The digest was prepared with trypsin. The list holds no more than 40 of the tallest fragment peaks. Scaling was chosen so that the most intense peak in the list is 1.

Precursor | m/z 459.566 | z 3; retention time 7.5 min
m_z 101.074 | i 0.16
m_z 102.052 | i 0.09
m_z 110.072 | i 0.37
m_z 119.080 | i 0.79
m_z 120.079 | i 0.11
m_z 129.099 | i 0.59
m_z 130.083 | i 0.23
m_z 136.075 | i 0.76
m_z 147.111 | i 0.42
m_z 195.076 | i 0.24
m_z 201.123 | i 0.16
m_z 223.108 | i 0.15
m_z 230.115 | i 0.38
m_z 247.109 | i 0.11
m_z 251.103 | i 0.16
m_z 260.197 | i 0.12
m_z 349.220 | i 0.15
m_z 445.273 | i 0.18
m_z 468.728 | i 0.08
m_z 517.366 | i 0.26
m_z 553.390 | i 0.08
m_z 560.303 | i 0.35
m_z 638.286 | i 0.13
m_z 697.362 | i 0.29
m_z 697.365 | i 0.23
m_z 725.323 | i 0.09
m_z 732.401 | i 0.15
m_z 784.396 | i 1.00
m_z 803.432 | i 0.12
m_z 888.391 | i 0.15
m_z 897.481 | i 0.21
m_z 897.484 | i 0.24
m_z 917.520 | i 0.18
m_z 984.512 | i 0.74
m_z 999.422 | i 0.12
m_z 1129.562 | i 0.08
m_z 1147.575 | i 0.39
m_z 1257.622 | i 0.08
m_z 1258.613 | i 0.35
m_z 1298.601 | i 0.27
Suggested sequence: TQYSLSHDANLK
Match probability: 99%
Molecular formula: C59H93N17O21 | Matched intensity: 57% | Cleavages seen: 9 of 11 | Residues the ladder does not order: T1-Q2, A9-N10
Ions assigned:
m_z 101.074 | i 0.16 | id ?
m_z 102.052 | i 0.09 | id ?
m_z 110.072 | i 0.37 | id immonium H
m_z 119.080 | i 0.79 | id ?
m_z 120.079 | i 0.11 | id ?
m_z 129.099 | i 0.59 | id ?
m_z 130.083 | i 0.23 | id ?
m_z 136.075 | i 0.76 | id immonium Y
m_z 147.111 | i 0.42 | id y1
m_z 195.076 | i 0.24 | id ?
m_z 201.123 | i 0.16 | id internal SL
m_z 223.108 | i 0.15 | id internal YS-CO
m_z 230.115 | i 0.38 | id b2
m_z 247.109 | i 0.11 | id ?
m_z 251.103 | i 0.16 | id internal YS
m_z 260.197 | i 0.12 | id y2
m_z 349.220 | i 0.15 | id ?
m_z 445.273 | i 0.18 | id y4
m_z 468.728 | i 0.08 | id ?
m_z 517.366 | i 0.26 | id ?
m_z 553.390 | i 0.08 | id ?
m_z 560.303 | i 0.35 | id y5
m_z 638.286 | i 0.13 | id ?
m_z 697.362 | i 0.29 | id y6
m_z 697.365 | i 0.23 | id ?
m_z 725.323 | i 0.09 | id ?
m_z 732.401 | i 0.15 | id ?
m_z 784.396 | i 1.00 | id y7
m_z 803.432 | i 0.12 | id ?
m_z 888.391 | i 0.15 | id ?
m_z 897.481 | i 0.21 | id y8
m_z 897.484 | i 0.24 | id ?
m_z 917.520 | i 0.18 | id ?
m_z 984.512 | i 0.74 | id y9
m_z 999.422 | i 0.12 | id ?
m_z 1129.562 | i 0.08 | id y10-H2O
m_z 1147.575 | i 0.39 | id y10
m_z 1257.622 | i 0.08 | id y11-H2O
m_z 1258.613 | i 0.35 | id y11-NH3
m_z 1298.601 | i 0.27 | id ?